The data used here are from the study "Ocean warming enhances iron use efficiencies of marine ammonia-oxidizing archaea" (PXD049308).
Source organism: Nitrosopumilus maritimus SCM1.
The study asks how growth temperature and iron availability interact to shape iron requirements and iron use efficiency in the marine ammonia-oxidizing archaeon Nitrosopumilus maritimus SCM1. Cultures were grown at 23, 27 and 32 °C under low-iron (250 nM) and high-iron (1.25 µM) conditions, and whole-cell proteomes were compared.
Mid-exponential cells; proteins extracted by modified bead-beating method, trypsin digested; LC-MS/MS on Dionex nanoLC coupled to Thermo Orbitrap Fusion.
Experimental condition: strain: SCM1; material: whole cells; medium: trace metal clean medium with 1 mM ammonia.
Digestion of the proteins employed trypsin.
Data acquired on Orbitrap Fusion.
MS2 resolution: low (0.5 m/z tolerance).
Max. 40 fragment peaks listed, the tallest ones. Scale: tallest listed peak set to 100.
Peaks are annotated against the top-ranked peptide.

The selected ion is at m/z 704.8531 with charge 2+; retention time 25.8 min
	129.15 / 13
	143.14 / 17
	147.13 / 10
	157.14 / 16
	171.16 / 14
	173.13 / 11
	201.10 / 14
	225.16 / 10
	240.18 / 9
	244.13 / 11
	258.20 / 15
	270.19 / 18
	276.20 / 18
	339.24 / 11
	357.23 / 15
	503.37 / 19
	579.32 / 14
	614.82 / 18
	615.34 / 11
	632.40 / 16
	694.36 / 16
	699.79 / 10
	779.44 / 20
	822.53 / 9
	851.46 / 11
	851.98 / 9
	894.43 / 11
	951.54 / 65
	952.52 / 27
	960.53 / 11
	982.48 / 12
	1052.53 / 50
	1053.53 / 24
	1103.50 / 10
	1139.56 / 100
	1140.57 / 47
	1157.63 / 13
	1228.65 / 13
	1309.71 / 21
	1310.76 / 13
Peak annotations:
147.13 y1 +K
276.20 y2 +E
503.37 y4 +NI
632.40 y5 +E
779.44 y6 +F
894.43 y7 +D
951.54 y8 +G
1052.53 y9 +T
1139.56 y10 +S
1309.71 y12 +GI
157.14 b2 +VG
270.19 b3 +I
357.23 b4 +S
258.20 y2-H2O
615.34 y5-NH3
339.24 b4-H2O
129.15 a2 or y1-H2O
952.52 y8 isotope
1053.53 y9 isotope
1140.57 y10 isotope
1310.76 y12 isotope
Peptide call: VGISTGDFENIEK (firm, 99%)
Modified residues: none | Molecular formula: C61H97N15O23 | Intensity explained: 70% | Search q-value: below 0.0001 | Protein match: ATP-dependent DNA helicase Hel308 (hel308, A9A311) | Protein positions: 102-114 | Protein's organism: Nitrosopumilus maritimus | Observed mass: 1407.692 Da | Order not shown by the fragments: N10-I11